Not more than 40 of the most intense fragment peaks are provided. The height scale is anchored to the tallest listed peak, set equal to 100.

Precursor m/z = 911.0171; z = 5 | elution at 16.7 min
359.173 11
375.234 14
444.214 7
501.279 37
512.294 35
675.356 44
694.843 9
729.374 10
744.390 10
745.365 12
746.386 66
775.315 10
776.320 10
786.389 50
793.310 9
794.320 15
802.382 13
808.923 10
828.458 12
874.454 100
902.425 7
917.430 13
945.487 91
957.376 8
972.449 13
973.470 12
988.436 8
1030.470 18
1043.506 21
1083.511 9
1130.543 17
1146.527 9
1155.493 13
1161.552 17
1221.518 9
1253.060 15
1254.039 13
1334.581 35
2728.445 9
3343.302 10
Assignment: RMGNANMIDSMIHDGLWDAFNDYHMGITADNVAQAYHISR
Assignment confidence: low
Observed mass: 4550.049 Da
Explained peaks:
| m/z | ion |
|---|---|
| 375.234 | y3 |
| 512.294 | y4 |
| 675.356 | y5 |
| 746.386 | y6 |
| 874.454 | y7 |
| 945.487 | y8 |
| 1221.518 | b11 |
| 1334.581 | b12 |
| 729.374 | y6-NH3 |
| 359.173 | int. NMI |

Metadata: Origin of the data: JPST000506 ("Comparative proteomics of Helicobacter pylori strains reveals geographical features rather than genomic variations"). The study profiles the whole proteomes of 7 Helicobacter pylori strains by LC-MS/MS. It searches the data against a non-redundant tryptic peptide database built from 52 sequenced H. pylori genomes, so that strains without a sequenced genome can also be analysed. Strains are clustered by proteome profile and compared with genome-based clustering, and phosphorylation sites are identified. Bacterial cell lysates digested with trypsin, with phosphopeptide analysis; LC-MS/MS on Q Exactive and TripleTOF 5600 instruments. The sample: organism: Helicobacter pylori. The digesting enzyme was trypsin.